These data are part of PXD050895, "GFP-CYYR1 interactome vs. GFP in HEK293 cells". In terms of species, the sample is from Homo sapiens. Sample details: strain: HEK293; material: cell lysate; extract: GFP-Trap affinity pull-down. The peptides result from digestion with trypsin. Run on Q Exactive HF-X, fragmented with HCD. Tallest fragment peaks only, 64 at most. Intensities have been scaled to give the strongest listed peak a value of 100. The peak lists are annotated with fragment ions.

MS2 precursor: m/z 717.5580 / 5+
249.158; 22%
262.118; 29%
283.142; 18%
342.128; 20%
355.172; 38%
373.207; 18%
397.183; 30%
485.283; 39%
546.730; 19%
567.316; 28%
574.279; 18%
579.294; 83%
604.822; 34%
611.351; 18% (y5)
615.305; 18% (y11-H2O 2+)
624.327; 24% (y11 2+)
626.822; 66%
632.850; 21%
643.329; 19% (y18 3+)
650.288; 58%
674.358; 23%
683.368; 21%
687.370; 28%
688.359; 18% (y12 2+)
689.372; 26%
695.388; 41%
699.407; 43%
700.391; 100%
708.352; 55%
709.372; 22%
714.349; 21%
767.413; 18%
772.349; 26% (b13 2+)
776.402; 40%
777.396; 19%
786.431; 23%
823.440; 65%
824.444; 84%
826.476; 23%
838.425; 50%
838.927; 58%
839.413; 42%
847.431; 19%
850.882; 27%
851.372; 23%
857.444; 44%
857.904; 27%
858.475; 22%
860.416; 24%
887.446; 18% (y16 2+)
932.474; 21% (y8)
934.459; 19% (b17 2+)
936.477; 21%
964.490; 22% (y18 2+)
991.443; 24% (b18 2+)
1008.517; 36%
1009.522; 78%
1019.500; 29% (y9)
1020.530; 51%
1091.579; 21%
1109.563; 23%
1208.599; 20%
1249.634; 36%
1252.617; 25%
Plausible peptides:
* VLQHYQESDKGEELGPGNVQKEVSSSFDHVIK: 90%
Mods: none
Chemical formula: C156H243N43O54
Calculated monoisotopic mass: 3582.7591 Da
Precursor mass error: -1.5 ppm
From protein: Mitochondrial carrier homolog 2 (MTCH2, Q9Y6C9)
Protein positions: 91-122
Organism: Homo sapiens
Precursor neutral mass: 3582.754 Da
Looks chimeric with: GFGYGQGAGALVHAQ [z=2] - 262.118 = b3 | 355.172 = y3 | 823.440 = y9 | 1008.517 = y11